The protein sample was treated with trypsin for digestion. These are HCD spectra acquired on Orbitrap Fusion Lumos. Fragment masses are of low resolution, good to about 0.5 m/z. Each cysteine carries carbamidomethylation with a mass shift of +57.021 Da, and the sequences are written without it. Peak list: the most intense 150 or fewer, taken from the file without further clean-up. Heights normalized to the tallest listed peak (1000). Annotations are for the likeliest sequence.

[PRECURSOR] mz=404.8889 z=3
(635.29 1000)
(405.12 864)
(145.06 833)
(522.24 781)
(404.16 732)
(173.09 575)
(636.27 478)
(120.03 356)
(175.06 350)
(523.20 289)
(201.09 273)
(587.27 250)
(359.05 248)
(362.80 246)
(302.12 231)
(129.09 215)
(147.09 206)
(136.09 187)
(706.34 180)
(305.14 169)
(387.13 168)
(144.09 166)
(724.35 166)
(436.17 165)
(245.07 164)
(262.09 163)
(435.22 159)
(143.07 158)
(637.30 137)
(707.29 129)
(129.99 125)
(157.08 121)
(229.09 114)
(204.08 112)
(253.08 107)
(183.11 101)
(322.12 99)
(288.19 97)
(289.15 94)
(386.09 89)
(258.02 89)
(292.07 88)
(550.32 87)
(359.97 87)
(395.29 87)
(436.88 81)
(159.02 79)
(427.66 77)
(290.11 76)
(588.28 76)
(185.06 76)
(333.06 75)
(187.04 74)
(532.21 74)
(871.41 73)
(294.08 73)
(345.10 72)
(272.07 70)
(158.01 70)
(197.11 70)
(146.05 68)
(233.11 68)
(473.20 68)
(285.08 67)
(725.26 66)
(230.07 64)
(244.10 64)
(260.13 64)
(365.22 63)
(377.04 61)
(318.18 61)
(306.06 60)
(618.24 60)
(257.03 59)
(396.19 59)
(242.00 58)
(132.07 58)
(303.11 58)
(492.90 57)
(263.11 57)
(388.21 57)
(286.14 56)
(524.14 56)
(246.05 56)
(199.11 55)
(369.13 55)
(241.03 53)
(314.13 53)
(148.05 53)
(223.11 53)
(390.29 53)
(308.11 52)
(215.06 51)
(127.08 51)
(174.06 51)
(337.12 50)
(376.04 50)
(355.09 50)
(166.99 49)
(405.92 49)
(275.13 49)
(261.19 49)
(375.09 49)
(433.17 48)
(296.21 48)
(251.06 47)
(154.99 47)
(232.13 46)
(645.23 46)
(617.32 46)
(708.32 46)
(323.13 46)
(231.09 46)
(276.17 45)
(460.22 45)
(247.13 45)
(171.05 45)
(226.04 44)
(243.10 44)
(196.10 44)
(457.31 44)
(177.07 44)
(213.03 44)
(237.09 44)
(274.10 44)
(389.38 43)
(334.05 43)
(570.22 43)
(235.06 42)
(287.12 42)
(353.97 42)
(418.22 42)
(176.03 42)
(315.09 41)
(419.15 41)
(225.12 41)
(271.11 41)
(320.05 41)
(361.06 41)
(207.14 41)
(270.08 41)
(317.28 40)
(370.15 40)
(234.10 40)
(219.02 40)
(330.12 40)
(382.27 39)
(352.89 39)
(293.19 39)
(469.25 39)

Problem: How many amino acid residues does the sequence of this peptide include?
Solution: 10 residues long.

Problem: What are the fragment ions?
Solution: [(120.03, "Imm-F"), (145.06, "y2^2"), (157.08, "y1-H2O"), (173.09, "y3^2"), (175.06, "y1"), (201.09, "a2"), (229.09, "b2"), (288.19, "y2"), (362.80, "y6^2"), (436.17, "y7^2"), (473.20, "y4"), (550.32, "y9^2"), (587.27, "y5"), (588.28, "y5+i"), (724.35, "y6"), (725.26, "y6+i"), (871.41, "y7")]

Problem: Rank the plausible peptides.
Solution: LDLFHNQGLR
Chance of being right: 0.99

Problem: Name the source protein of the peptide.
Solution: Dystroglycan 1 (A0A913WY11), residues 1442 to 1451.

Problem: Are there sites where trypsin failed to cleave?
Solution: No missed cleavages.

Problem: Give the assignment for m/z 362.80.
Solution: The peak at m/z 362.80 is y6^2: the last 6 residues (HNQGLR), charge 2+.

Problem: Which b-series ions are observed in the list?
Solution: b2.